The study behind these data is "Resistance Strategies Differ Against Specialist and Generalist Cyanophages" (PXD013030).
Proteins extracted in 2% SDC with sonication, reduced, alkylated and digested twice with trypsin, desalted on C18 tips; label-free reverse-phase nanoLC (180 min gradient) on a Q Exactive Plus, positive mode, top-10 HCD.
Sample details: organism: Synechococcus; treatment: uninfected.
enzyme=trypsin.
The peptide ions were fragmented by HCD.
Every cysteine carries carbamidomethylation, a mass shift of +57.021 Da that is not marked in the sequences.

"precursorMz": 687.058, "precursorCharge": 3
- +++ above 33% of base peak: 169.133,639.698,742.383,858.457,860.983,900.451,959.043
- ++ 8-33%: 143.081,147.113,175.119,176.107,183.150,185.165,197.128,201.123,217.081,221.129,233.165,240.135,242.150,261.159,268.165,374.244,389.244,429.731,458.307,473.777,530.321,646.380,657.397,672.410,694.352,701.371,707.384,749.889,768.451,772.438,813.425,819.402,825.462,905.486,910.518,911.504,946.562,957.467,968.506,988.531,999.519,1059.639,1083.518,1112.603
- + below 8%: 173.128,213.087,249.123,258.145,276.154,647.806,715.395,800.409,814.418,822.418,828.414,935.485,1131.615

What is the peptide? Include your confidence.
1. AAPVANPRPLTLPDGTVLEK 99%

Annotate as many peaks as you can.
143.081  b2
147.113  y1
240.135  b3
258.145  y2-H2O
268.165  internal APV
276.154  y2
389.244  y3
429.731  y8++
639.698  y18+++
646.380  y6
825.462  y15++
858.457  y8
860.983  y16++
910.518  y17++
959.043  y18++